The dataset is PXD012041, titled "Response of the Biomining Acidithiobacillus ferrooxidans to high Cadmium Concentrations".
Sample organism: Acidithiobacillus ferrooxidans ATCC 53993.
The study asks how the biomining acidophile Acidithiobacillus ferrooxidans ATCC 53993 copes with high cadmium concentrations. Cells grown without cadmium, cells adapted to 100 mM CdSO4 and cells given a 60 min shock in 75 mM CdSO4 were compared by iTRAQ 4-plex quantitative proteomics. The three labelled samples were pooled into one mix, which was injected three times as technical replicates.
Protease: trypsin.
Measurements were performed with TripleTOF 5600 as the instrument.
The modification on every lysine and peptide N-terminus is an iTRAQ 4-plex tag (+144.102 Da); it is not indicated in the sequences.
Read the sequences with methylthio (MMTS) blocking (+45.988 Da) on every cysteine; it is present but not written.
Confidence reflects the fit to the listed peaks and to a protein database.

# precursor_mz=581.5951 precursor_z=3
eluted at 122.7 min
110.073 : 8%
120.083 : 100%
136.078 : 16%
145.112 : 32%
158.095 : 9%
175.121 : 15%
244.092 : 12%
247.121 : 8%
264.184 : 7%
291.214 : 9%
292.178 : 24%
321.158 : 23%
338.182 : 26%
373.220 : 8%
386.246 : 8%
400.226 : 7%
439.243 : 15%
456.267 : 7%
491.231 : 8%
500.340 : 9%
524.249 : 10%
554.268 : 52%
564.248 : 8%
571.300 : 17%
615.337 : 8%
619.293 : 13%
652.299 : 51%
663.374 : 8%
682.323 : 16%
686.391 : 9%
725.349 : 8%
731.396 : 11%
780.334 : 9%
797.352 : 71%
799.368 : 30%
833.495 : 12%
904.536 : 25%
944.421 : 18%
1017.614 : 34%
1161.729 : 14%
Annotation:
136.078  imm. Y
158.095  y1-NH3
175.121  y1
244.092  int DQ
264.184  a1
292.178  b1
321.158  y2-NH3
338.182  y2
439.243  b2
524.249  y4
554.268  b3
652.299  y6
682.323  b4
780.334  b5-NH3
797.352  b5
799.368  y7
944.421  b6
Leading candidate: FFDQDFFAGGEYR 0.99
Elemental formula: C80[13C]3H107N18[15N]O23 | Theoretical neutral mass: 1741.7858 Da | Precursor error: -12.8 ppm | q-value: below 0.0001 | Protein match: DNA gyrase subunit B (gyrB, A0A2W1KF35) | Protein's organism: Acidithiobacillus ferrooxidans | Neutral mass: 1741.763 Da | Order taken from the database: A8-G9, G10-E11